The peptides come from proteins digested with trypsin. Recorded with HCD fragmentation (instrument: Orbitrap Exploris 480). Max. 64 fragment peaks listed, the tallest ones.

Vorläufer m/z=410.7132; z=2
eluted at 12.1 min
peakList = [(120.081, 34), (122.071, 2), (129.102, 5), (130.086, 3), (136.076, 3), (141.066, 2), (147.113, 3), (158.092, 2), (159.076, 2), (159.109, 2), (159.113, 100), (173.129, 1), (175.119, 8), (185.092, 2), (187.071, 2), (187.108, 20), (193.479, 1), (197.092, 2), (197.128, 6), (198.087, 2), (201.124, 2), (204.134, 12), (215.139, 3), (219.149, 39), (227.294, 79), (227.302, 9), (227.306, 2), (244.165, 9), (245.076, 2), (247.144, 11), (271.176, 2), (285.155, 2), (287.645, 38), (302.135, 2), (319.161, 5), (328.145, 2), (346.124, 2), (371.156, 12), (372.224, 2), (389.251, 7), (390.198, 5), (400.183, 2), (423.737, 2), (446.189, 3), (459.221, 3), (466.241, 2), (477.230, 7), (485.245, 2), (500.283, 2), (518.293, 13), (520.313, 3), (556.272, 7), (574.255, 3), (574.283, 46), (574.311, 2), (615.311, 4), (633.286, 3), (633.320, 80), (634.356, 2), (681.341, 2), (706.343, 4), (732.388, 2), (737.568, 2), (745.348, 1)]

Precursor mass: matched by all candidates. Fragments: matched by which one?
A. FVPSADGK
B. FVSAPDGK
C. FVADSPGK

A = FVPSADGK.

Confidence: near certain
Peak identities: 120.081 [imm. F], 129.102 [y1-H2O], 130.086 [y1-NH3], 147.113 [y1], 187.108 [y2-NH3], 204.134 [y2], 219.149 [a2], 247.144 [b2], 287.645 [y6++], 302.135 [y3-NH3], 319.161 [y3], 371.156 [internal PSAD], 390.198 [y4], 459.221 [y5-H2O], 477.230 [y5], 556.272 [y6-H2O], 574.283 [y6]